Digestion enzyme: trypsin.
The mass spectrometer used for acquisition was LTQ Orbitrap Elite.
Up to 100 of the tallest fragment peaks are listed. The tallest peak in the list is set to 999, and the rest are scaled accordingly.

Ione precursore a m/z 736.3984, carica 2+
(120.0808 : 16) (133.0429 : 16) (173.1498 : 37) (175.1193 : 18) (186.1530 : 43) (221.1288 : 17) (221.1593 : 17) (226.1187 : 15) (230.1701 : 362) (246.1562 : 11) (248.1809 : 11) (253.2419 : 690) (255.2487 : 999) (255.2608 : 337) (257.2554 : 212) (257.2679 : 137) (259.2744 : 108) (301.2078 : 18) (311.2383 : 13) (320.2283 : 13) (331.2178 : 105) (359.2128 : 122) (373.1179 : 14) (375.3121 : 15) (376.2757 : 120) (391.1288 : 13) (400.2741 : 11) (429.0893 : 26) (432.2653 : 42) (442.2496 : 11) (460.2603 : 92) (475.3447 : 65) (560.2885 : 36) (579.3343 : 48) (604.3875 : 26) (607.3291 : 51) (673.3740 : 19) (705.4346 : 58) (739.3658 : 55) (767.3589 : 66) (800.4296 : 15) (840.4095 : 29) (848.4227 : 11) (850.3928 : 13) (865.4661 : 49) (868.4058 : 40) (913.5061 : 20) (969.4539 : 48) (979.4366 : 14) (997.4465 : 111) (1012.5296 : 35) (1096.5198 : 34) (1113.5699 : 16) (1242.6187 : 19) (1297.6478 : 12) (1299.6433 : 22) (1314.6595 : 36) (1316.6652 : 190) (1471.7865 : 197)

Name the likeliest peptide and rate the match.
[TMT6plex]-ETFC[Carbamidomethyl]TEVK[TMT6plex] 99%

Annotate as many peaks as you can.
120.0808  immonium F
133.0429  immonium C(cam)
230.1701  whole tag
331.2178  a1
359.2128  b1
373.1179  internal C[Carbamidomethyl]TE-H2O
376.2757  y1
391.1288  internal C[Carbamidomethyl]TE
432.2653  a2
442.2496  b2-H2O
460.2603  b2
475.3447  y2
579.3343  a3
604.3875  y3
607.3291  b3
705.4346  y4
739.3658  a4
767.3589  b4
840.4095  a5
850.3928  b5-H2O
865.4661  y5
868.4058  b5
969.4539  a6
979.4366  b6-H2O
997.4465  b6
1012.5296  y6
1096.5198  b7
1471.7865  parent
Probably mixed in: [TMT6plex]-SQDLPQLSEAR, charge 2, m/z 736.90; its peaks: y1 175.1193, y2 246.1562, b3 560.2885, b4 673.3740, y7 800.4296, y8 913.5061